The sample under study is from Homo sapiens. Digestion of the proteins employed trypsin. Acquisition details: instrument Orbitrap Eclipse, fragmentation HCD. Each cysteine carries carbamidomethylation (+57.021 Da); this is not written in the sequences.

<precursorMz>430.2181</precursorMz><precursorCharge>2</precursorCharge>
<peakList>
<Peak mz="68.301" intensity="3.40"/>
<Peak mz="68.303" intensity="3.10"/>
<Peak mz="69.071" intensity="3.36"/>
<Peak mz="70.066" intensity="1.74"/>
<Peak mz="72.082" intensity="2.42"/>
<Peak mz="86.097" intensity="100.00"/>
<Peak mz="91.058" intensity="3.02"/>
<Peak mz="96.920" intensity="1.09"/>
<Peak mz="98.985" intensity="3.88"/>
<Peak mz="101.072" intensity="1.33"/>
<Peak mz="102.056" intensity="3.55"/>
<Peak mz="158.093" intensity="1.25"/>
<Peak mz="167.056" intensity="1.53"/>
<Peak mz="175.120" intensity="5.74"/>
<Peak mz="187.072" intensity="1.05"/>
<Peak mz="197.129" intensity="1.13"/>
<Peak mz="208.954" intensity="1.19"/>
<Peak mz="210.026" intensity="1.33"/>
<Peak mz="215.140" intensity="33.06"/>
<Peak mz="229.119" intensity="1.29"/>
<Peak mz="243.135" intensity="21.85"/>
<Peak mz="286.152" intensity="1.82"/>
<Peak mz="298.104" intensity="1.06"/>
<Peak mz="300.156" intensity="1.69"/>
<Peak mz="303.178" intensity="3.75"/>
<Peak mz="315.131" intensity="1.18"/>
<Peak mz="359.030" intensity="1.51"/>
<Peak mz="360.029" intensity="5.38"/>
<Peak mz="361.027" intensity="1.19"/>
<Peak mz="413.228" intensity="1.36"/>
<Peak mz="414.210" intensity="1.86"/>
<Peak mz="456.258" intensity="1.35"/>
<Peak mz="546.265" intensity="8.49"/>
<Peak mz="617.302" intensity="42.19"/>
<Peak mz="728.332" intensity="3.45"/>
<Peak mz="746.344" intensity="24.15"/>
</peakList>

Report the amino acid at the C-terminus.
R, arginine.

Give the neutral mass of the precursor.
Computed: 858.422 Da. Method: (m/z − 1.00728) × 2.

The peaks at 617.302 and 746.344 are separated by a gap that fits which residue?
For a gap of 129.042, the match is glutamate (E), with residue mass 129.043.

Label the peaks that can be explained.
86.097,Imm-L/I
101.072,Imm-Q
102.056,Imm-E
158.093,y1-NH3
175.120,y1
187.072,internal-AD
215.140,a2
243.135,b2
286.152,y3-NH3
303.178,y3
315.131,internal-ADQ
413.228,y4-H2O
414.210,y4-NH3
546.265,y5
617.302,y6
728.332,y7-H2O
746.344,y7

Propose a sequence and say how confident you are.
IEADQGAR
Estimated confidence: 0.99

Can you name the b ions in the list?
b2.